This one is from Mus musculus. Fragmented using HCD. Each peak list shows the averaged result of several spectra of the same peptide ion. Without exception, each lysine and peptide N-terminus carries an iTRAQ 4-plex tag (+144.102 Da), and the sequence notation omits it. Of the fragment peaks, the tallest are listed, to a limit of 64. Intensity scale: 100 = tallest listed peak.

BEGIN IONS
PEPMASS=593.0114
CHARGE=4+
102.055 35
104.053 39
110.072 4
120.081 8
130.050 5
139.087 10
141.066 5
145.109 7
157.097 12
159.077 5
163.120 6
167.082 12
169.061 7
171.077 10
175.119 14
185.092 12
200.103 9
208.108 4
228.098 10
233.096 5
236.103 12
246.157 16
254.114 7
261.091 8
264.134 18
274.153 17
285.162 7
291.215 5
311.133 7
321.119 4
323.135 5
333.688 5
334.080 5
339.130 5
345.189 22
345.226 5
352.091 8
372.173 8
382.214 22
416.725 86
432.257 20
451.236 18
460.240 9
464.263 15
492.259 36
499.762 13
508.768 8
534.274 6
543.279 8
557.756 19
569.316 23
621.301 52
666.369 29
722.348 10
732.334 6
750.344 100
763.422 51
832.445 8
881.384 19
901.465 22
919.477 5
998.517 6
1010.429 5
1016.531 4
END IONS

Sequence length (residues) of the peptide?
20 residues long.

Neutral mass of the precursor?
2368.016 Da [(m/z − 1.00728) × 4].

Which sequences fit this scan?
EAFEEMEGTSPSS[+79.9663]PPHSVAR
Est. probability: 0.98

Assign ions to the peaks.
{"102.055": "imm. E", "104.053": "imm. M", "110.072": "imm. H", "120.081": "imm. F", "141.066": "internal GT-H2O", "145.109": "cleaved tag", "157.097": "internal SP-CO", "159.077": "internal GT", "167.082": "internal SP-H2O", "175.119": "y_1", "185.092": "internal SP", "233.096": "internal EM-CO", "246.157": "y_2", "261.091": "internal EM", "274.153": "b_1", "285.162": "y_5++", "333.688": "y_6++", "334.080": "internal PSS[+79.9663]-H2O", "345.189": "b_2", "345.226": "y_3", "352.091": "internal PSS[+79.9663]", "372.173": "y_10+++", "382.214": "y_7++", "416.725": "y_8-H3PO4++", "432.257": "y_4", "460.240": "y_9-H3PO4++", "464.263": "a_3", "492.259": "b_3", "508.768": "y_10-H3PO4++", "557.756": "y_10++", "569.316": "y_5", "621.301": "b_4", "666.369": "y_6", "722.348": "a_5", "732.334": "b_5-H2O", "750.344": "b_5", "763.422": "y_7", "832.445": "y_8-H3PO4", "881.384": "b_6", "919.477": "y_9-H3PO4", "1010.429": "b_7", "1016.531": "y_10-H3PO4"}

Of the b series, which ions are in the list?
b1, b2, b3, b4, b5, b6 and b7.

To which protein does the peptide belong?
Tensin-1 (Tns1, E9Q0S6), residues 1106 to 1125.

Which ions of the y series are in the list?
y1, y2, y3, y4, y5, y6, y7 and y10.